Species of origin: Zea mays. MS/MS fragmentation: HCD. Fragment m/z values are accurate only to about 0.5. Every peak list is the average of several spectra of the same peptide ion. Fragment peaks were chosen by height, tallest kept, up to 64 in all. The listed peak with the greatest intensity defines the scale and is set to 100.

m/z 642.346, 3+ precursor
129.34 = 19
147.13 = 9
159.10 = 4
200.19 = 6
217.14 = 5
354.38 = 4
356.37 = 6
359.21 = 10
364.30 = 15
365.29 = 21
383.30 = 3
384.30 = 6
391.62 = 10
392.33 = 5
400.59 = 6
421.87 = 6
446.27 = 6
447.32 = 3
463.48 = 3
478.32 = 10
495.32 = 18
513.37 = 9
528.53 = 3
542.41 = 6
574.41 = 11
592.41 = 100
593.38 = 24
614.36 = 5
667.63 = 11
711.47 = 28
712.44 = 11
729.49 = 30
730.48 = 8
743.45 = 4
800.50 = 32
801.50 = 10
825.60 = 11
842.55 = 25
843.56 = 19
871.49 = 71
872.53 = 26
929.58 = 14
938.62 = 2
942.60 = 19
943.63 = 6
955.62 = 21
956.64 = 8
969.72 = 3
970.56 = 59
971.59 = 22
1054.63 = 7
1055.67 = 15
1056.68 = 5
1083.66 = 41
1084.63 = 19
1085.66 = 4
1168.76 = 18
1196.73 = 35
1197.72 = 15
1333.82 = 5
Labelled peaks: 147.13 = y(1), 495.32 = y(4), 592.41 = y(5), 729.49 = y(6), 365.29 = y(6)(2+), 842.55 = y(7), 421.87 = y(7)(2+), 955.62 = y(8), 1054.63 = y(9), 384.30 = b(3), 513.37 = b(4), 743.45 = b(6), 800.50 = b(7), 871.49 = b(8), 970.56 = b(9), 1083.66 = b(10), 542.41 = b(10)(2+), 1196.73 = b(11), 1333.82 = b(12), 667.63 = b(12)(2+), 217.14 = y(2)-17, 574.41 = y(5)-18, 711.47 = y(6)-18, 825.60 = y(7)-17, 938.62 = y(8)-17, 356.37 = a(3), 614.36 = a(5), 478.32 = y(8)(2+) or y(4)-17, 593.38 = y(5) iso1, 730.48 = y(6) iso1, 801.50 = b(7) iso1, 872.53 = b(8) iso1, 956.64 = y(8) iso1, 971.59 = b(9) iso1, 1084.63 = b(10) iso1, 1197.72 = b(11) iso1
Peptide candidates:
1. RVQEETGAVLIHPFNSK, probability 0.99
PTMs: none; Monoisotopic mass: 1924.0167 Da; Cleavages seen: 11 of 16